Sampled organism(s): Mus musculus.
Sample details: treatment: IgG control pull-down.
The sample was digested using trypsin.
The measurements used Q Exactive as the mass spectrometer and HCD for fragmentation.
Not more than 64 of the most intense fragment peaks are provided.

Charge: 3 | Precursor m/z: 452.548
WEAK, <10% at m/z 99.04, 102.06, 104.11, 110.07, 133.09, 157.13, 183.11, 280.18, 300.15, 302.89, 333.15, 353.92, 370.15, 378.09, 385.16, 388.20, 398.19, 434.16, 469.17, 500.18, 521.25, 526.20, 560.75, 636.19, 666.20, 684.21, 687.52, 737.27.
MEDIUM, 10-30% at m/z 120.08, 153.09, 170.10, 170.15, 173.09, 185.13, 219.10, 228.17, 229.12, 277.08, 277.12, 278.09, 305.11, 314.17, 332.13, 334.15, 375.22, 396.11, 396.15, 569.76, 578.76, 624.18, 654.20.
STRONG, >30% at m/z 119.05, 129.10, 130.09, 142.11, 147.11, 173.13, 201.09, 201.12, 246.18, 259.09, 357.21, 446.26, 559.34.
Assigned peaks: 147.11 (y1), 246.18 (y2), 375.22 (y3), 446.26 (y4), 559.34 (y5), 280.18 (y5++), 201.12 (b2), 129.10 (y1-H2O), 130.09 (y1-NH3), 228.17 (y2-H2O), 357.21 (y3-H2O), 183.11 (b2-H2O), 173.13 (a2), 157.13 (internal IA-CO), 173.09 (internal AE-CO), 185.13 (internal IA), 201.09 (internal AE), 229.12 (internal LD), 300.15 (internal AEV), 314.17 (internal IAE), 102.06 (imm(E))
Rank 1: SLDLDSIIAEVK with an iron(III) ion in place of three protons (+52.911 Da) (unlocalised) (highly likely)
Neutral mass: 1354.622 Da